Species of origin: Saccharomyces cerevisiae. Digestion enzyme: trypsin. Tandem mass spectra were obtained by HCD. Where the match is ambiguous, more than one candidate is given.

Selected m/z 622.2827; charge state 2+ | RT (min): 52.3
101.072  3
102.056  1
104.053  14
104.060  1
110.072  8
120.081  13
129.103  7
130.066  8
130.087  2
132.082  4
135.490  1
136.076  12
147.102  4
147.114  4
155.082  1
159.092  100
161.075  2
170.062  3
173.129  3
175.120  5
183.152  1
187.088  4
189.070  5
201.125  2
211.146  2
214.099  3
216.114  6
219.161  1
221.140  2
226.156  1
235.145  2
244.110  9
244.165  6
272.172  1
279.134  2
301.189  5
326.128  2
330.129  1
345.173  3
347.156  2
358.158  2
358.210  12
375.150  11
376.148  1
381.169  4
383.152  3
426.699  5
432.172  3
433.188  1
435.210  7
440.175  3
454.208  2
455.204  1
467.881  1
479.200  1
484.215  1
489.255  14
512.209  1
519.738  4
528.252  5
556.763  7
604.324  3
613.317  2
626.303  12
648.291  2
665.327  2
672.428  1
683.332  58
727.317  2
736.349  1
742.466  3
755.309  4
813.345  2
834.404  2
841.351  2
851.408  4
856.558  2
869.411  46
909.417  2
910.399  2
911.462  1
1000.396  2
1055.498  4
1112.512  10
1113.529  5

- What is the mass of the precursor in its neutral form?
  1242.551 Da, i.e. (m/z − 1.00728) × 2.

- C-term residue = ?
  It is lysine (K).

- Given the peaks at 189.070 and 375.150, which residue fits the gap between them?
  Gap: 186.080 | Match: tryptophan (W) | Residue mass: 186.079

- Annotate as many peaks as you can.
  {"147.11": "y1 +K", "244.17": "y2 +P", "301.19": "y3 +G", "358.21": "y4 +G", "489.26": "y5 +M", "626.30": "y6 +H", "683.33": "y7 +G", "869.41": "y8 +W", "435.21": "y8++", "1055.50": "y9 +W", "528.25": "y9++", "1112.51": "y10 +G", "556.76": "y10++", "189.07": "b2 +MG", "375.15": "b3 +W", "755.31": "b6 +WGH", "1000.40": "b9 +MGG", "129.10": "y1-H2O", "130.09": "y1-NH3", "226.16": "y2-H2O", "426.70": "y8-NH3++", "519.74": "y9-NH3++", "161.08": "a2", "347.16": "a3", "727.32": "a6", "155.08": "GP internal", "216.11": "GW-CO internal", "244.11": "GW internal", "326.13": "GHM internal", "381.17": "WGH internal", "383.15": "GHMG internal", "512.21": "WGHM internal", "104.05": "imm M", "110.07": "imm H", "159.09": "imm W"}

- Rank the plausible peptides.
  MGWWGHMGGPK
Chance of being right: 0.99
Lower-ranked matches: n/a

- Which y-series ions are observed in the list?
  y1, y2, y3, y4, y5, y6, y7, y8, y9 and y10.